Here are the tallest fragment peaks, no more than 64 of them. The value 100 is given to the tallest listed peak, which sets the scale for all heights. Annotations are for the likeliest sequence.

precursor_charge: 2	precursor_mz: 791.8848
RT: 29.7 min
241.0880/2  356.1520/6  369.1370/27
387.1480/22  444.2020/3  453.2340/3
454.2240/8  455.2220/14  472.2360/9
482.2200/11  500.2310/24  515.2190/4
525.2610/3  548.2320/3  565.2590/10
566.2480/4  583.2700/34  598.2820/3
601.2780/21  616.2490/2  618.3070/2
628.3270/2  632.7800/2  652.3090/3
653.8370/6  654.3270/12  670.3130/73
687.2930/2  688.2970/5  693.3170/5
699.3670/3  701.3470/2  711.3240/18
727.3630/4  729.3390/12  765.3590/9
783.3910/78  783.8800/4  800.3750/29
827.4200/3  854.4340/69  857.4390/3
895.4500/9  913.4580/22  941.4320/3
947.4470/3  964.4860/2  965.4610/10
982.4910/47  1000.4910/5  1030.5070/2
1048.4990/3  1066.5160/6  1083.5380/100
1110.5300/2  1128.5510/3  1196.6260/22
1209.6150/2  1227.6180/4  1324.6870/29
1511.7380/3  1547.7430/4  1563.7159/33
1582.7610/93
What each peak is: y_3 = 356.15; b_3-H2O = 369.14; b_3 = 387.15; y_4 = 455.22; a_4 = 472.24; b_4-H2O = 482.22; b_4 = 500.23; y_5-NH3 = 566.25; b_5-H2O = 583.27; b_5 = 601.28; y_6-H2O = 652.31; y_12-H2O 2+ = 653.84; y_12-NH3 2+ = 654.33; y_6 = 670.31; a_6 = 701.35; b_6-H2O = 711.32; y_13 2+ = 727.36; b_6 = 729.34; y_7 = 783.39; b_7 = 800.38; y_8 = 854.43; b_8-H2O = 895.45; b_8 = 913.46; y_9-H2O = 964.49; y_9-NH3 = 965.46; y_9 = 982.49; b_9 = 1000.49; y_10-NH3 = 1066.52; y_10 = 1083.54; b_10-H2O = 1110.53; b_10 = 1128.55; y_11 = 1196.63; b_11-H2O = 1209.62; b_11 = 1227.62; y_12 = 1324.69; precursor = 1582.76
Candidate peptides:
1. EEQITQALSQVEAH (confidence 99%)
Elemental formula: C66H107N19O26; Precursor error: -5.3 ppm; Matched intensity: 86%; Bonds covered: 11 of 13; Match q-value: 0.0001; Measured neutral mass: 1581.755 Da; Peptide ends: one end was not made by the enzyme

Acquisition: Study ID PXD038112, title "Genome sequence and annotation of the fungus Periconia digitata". Origin (species): Periconia digitata. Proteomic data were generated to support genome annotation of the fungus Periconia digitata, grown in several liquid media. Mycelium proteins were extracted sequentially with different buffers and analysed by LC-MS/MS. Experimental condition: strain: Y3 (CNCM I-4278); material: mycelium. The proteins were cleaved with trypsin. Instrument for these spectra: timsTOF Pro.